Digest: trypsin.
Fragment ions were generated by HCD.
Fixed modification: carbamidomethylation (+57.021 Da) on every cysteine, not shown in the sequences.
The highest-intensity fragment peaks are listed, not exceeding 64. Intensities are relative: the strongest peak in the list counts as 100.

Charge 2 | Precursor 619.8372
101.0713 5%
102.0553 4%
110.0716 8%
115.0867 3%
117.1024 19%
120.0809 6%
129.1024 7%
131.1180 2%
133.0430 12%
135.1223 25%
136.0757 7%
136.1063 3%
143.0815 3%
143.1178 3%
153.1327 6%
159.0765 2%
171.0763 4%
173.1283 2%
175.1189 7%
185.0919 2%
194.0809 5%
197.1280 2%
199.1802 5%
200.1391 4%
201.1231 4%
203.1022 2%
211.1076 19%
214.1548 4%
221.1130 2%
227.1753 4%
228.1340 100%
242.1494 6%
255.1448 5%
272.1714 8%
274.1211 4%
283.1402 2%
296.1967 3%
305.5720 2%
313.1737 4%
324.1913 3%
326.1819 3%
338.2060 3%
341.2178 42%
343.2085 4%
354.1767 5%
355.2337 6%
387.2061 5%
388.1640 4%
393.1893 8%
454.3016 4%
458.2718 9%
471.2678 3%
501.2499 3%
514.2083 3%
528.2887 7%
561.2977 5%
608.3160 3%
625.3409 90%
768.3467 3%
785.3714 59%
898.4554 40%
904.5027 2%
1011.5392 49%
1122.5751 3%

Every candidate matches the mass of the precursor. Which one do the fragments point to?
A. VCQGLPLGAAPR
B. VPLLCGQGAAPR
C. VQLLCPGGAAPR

Answer: C
b and y ion matches: 5 for A, 5 for B and 14 for C.

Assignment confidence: 99%
Annotation: b2 228.1340, y7 625.3409, y8 785.3714, y10 1011.5392, b3 341.2178, y9 898.4554, b2-NH3 211.1076, imm C(cam) 133.0430, y2 272.1714, y8^2 393.1893, y6 528.2887, y1 175.1189, internal QLL 355.2337, internal QL 242.1494, internal LLC 387.2061, internal LL-CO 199.1802, y2-NH3 255.1448, internal PGGAA 354.1767, imm Q 101.0713, y7^2 313.1737, internal LL 227.1753, b4 454.3016, internal QL-CO 214.1548, y3 343.2085, internal LC 274.1211, a2 200.1391, y5 471.2678, internal AA-CO 115.0867, y7-NH3 608.3160, y3-NH3 326.1819, y11-NH3 1122.5751, internal AA 143.0815, b3-NH3 324.1913, y8-NH3 768.3467, internal PGGA 283.1402